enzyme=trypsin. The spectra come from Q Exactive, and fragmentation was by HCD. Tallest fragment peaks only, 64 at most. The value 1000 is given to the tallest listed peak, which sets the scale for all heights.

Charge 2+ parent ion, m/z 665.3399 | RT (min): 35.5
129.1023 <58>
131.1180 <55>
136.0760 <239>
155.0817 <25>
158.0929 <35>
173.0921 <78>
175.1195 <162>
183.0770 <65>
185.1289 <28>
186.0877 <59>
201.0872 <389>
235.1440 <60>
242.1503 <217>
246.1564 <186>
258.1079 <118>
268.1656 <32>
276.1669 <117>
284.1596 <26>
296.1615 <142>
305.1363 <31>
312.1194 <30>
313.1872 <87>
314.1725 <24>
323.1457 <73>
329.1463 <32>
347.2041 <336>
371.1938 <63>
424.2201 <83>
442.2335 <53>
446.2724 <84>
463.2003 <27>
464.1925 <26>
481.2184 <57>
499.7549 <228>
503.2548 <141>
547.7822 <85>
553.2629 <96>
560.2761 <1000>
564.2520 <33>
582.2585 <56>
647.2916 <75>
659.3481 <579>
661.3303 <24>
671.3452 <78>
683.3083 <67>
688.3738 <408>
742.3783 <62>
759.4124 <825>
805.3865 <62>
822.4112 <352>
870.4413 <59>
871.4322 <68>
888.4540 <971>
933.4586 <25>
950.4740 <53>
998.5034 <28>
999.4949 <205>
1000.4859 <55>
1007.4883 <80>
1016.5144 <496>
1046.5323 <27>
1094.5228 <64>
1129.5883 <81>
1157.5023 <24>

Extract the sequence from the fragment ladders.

The 2+ precursor ion, m/z 665.3399, has neutral mass 1328.665 Da.

y series from the C-terminal end, starting value H2O + H+ (19.018):
y1 175.1195: +156.1017 = R
y2 276.1669: +101.0474 = T
y3 347.2041: +71.0372 = A
y4 446.2724: +99.0683 = V
y6 688.3738: +242.1014 = a gap that fits N + Q (order open)
y7 759.4124: +71.0386 = A
y8 888.4540: +129.0416 = E
y9 1016.5144: +128.0604 = Q
y10 1129.5883: +113.0739 = L/I
Between the last y ion and the whole peptide (MH+): 200.08 = a gap that fits A + E (order open)

b ladder from the N-terminus, baseline proton = 1.007:
b2 201.0872: +200.0799 = a gap that fits A + E (order open)
b3 314.1725: +113.0853 = L/I
b4 442.2335: +128.0610 = Q

These singly charged ions give only part of the sequence: {200.0799}LQEA{242.1014}VATR. Read L as L or I.

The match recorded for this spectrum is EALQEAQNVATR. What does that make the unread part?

200.0799: EA, 200.080 by calculation
242.1014: QN, 242.102 by calculation
Peptide mass: 1328.668 Da (calculated).

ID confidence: 99%
Matched peaks: 175.1195 y_1, 276.1669 y_2, 347.2041 y_3, 446.2724 y_4, 688.3738 y_6, 759.4124 y_7, 888.4540 y_8, 1016.5144 y_9, 1129.5883 y_10, 201.0872 b_2, 314.1725 b_3, 442.2335 b_4, 158.0929 y_1-NH3, 671.3452 y_6-NH3, 742.3783 y_7-NH3, 870.4413 y_8-H2O, 871.4322 y_8-NH3, 998.5034 y_9-H2O, 999.4949 y_9-NH3, 499.7549 y_9-H2O++, 183.0770 b_2-H2O, 296.1615 b_3-H2O, 424.2201 b_4-H2O, 553.2629 b_5-H2O, 173.0921 a_2, 185.1289 internal AL, 242.1503 internal LQ, 258.1079 internal QE, 313.1872 internal ALQ, 329.1463 internal QEA, 371.1938 internal LQE